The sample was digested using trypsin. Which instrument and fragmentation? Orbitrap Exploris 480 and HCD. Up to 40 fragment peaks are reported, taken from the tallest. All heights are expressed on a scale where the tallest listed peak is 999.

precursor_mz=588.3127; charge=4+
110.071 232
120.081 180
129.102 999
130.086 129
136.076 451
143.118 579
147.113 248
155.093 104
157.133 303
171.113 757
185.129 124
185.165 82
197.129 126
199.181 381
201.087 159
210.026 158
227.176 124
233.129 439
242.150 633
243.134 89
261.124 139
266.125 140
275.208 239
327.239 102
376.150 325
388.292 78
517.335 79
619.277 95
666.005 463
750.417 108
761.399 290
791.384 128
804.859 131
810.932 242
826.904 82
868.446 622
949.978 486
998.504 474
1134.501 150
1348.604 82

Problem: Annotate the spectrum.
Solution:
m/z 147.113: y1
m/z 275.208: y2
m/z 388.292: y3
m/z 517.335: y4
m/z 761.399: y12++
m/z 810.932: y13++
m/z 868.446: y14++
m/z 949.978: y15++
m/z 998.504: y16++
m/z 666.005: y16+++
m/z 171.113: b2
m/z 242.150: b3
m/z 129.102: y1-H2O
m/z 130.086: y1-NH3
m/z 143.118: a2
m/z 157.133: int(AL-CO)
m/z 185.129: int(AL)
m/z 201.087: int(EA)
m/z 233.129: int(PY-CO)
m/z 243.134: int(LE)
m/z 261.124: int(PY)
m/z 376.150: int(PYD)
m/z 136.076: imm. Y

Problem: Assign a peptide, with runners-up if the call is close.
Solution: VAALPYDVYNREEALEEIKK
Certainty: 99%

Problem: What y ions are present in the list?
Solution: y1, y2, y3, y4, y12, y13, y14, y15 and y16.

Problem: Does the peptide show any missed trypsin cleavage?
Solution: 2 altogether: after R11 and K19.